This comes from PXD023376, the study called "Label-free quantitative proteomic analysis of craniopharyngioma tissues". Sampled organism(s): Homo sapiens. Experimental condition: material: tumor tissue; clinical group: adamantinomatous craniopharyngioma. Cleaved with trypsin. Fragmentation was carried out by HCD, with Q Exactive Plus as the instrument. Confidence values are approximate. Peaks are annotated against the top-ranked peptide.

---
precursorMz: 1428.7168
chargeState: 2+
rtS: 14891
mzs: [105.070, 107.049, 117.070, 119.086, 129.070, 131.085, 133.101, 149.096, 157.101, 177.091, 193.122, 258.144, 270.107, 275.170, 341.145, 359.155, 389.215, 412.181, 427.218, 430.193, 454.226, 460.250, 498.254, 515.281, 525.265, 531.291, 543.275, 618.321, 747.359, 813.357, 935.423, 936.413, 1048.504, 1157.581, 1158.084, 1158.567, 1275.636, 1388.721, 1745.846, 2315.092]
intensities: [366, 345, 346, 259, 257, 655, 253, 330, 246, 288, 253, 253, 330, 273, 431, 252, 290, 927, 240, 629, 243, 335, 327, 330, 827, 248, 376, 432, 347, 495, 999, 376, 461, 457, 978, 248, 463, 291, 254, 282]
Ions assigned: 935.423 y9, 1158.084 y22^2+ M+1, 412.181 b5-H2O, 525.265 b6-H2O, 430.193 b5, 1275.636 y12, 1048.504 y10, 1157.581 y22^2+, 618.321 y6, 341.145 b4-H2O, 543.275 b6, 747.359 y7, 460.250 y4, 515.281 a6, 270.107 internal PDG, 1388.721 y13, 389.215 y3, 275.170 y2, 1745.846 y16, 258.144 y2-NH3, 359.155 b4, 531.291 y5
Interpretation: AGTEALPDGLSVEDILNLLGMESAANQK
Conf.: very strong
Chemical formula: C121H202N32O45S; Calculated monoisotopic mass: 2855.4223 Da; Error: -1.1 ppm; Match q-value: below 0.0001; Protein match: Secretogranin-2 (SCG2, P13521); Taxon: Homo sapiens